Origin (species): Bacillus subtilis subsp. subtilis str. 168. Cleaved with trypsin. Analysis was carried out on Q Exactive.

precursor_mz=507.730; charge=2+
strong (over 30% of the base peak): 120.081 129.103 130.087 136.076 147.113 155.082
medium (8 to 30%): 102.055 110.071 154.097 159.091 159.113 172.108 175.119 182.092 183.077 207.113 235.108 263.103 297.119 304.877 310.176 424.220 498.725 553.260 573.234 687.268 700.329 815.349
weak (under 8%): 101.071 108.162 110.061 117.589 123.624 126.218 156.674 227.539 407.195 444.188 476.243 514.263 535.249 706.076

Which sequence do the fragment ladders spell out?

A precursor at m/z 507.730 with charge 2+ means a neutral mass of 1013.445 Da.

Starting from water plus a proton (19.018), the y series reads from the C-terminus:
y1 147.113: +128.095 = K
y2 310.176: +163.063 = Y
y3 424.220: +114.044 = N
y4 553.260: +129.040 = E
y5 700.329: +147.069 = F
y6 815.349: +115.020 = D
Remainder from the last y ion to MH+: 199.10 = possibly A + Q (order not shown)

Sequence with mass gaps: <199.10>DFENYK.

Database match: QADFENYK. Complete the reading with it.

QA weighs 199.096, for the gap of 199.10.
Whole peptide: calculated 1013.445 Da, measured 1013.445.

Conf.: 99%
Fragment matches: 147.11 [y(1)]; 310.18 [y(2)]; 424.22 [y(3)]; 553.26 [y(4)]; 700.33 [y(5)]; 815.35 [y(6)]; 129.10 [y(1)-H2O]; 130.09 [y(1)-NH3]; 407.20 [y(3)-NH3]; 535.25 [y(4)-H2O]; 182.09 [b(2)-H2O]; 183.08 [b(2)-NH3]; 297.12 [b(3)-H2O]; 444.19 [b(4)-H2O]; 573.23 [b(5)-H2O]; 687.27 [b(6)-H2O]; 101.07 [a(1)]; 172.11 [a(2)]; 498.73 [precursor-H2O++]; 235.11 [int. DF-CO]; 263.10 [int. DF]; 102.06 [imm E]; 120.08 [imm F]; 136.08 [imm Y]